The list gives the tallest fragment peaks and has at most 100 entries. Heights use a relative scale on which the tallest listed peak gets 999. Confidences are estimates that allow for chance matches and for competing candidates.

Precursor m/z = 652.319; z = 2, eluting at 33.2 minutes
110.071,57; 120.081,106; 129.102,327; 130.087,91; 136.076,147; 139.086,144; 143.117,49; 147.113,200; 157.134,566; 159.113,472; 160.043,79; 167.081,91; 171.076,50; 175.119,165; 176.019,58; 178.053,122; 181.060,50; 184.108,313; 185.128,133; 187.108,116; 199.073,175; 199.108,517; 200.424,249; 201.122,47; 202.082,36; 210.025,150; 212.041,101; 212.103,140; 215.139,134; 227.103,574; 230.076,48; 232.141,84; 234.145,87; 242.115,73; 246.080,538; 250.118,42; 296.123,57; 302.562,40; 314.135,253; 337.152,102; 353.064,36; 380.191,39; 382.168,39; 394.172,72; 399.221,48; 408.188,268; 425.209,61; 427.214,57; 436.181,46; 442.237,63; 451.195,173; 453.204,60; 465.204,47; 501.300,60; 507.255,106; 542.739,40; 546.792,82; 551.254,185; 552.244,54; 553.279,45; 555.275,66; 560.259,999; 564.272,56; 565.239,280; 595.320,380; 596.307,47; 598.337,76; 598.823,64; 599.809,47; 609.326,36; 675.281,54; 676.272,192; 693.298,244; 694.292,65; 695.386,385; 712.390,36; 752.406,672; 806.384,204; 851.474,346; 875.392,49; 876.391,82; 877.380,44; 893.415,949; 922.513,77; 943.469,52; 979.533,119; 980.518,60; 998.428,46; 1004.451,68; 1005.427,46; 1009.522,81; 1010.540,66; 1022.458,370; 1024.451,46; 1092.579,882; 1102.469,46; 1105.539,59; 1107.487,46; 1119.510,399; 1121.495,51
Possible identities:
1. AIPESLQNGC(+57.02)SK	confident, 99%
Modified residues: carbamidomethylation on C10
Chemical formula: C53H90N16O20S
Theoretical neutral mass: 1302.6238 Da
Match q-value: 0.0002
Peaks accounted for: 129.102 -> y1-H2O, 130.087 -> y1-NH3, 147.113 -> y1, 157.134 -> a2, 185.128 -> b2, 234.145 -> y2, 296.123 -> internal PES-H2O, 314.135 -> internal PES, 394.172 -> y3, 451.195 -> y4, 551.254 -> y10-H2O^2+, 555.275 -> internal PESLQ, 560.259 -> y10^2+, 565.239 -> y5, 675.281 -> y6-H2O, 676.272 -> y6-NH3, 693.298 -> y6, 806.384 -> y7, 876.391 -> y8-NH3, 893.415 -> y8, 1004.451 -> y9-H2O, 1005.427 -> y9-NH3, 1022.458 -> y9, 1119.510 -> y10

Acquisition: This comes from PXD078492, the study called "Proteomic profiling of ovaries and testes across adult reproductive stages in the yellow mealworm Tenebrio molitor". Sample organism: Tenebrio molitor. Sample details: material: ovary; time: 1 days post-eclosion. Protein cleavage by trypsin. Peptides were fragmented with HCD and the spectra were recorded on Q Exactive HF.